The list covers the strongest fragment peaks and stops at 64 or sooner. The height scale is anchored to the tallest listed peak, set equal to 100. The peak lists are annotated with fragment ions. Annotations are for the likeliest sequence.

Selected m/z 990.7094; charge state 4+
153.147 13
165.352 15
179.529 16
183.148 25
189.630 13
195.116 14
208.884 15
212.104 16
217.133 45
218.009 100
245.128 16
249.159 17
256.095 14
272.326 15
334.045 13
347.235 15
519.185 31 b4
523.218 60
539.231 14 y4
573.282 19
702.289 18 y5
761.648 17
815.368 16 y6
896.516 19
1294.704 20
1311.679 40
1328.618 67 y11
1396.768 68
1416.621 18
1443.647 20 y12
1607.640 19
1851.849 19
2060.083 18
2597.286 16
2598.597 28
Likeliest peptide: NM[Oxidation]QEPIALHEMDTSNGVLLPFYDPDTSIIYLC[Cysteinyl]GK
P(correct): 35%

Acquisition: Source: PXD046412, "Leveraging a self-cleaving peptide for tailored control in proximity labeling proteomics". Sample: Homo sapiens. The study tests a T2A self-cleaving peptide and a non-cleavable mutant as matched controls for TurboID proximity labeling, so that the protein of interest is present in both experimental and control setups. It is applied to find interactors of the glucocorticoid receptor and the SARS-CoV-2 nucleocapsid and NSP7 proteins in doxycycline-inducible human cells. Sample details: material: cells; extract: streptavidin pull-down of biotinylated proteins. The protease used was trypsin. Measured on Q Exactive HF. Fragment m/z values are singly charged equivalents where a charge could be assigned, and as recorded otherwise.